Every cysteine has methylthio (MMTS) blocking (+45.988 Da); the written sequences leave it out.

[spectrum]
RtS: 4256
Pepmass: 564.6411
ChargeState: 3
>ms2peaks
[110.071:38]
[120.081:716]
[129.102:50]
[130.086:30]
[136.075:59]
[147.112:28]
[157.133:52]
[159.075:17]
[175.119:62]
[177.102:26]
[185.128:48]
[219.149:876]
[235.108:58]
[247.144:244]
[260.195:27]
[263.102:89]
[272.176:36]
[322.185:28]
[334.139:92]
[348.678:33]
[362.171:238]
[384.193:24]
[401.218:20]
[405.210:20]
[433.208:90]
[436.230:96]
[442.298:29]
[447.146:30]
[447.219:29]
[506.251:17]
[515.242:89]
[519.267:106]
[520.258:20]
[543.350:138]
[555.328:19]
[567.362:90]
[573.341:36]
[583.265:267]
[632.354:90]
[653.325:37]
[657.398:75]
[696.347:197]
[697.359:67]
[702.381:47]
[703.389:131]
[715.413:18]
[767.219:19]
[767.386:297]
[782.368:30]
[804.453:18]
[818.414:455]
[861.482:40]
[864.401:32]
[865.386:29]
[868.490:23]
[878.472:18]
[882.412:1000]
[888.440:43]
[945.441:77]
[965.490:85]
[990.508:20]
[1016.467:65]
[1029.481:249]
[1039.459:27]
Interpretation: KVTLMEEGFNPSVIK [very strong, 99%]
PTMs: none | Theoretical neutral mass: 1690.8964 Da | Matched intensity: 19% | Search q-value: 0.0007
Annotated peaks: imm F (120.081), y1-18 (129.102), y1-17 (130.086), y1 (147.112), y2 (260.195), y5^2+ (272.176), b4 (442.298), y5 (543.350), b5-18 (555.328), b5 (573.341), y6 (657.398), b6 (702.381), y7 (804.453), y8 (861.482), b8 (888.440), y9 (990.508)

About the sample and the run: This sample is of Rattus norvegicus origin. Recorded for this sample: strain: BXH6 recombinant inbred; material: liver; genotype: Tuft1 nonsense mutant. Proteolysis was carried out with trypsin. The peptide ions were fragmented by HCD; the mass spectrometer was Orbitrap Exploris 480.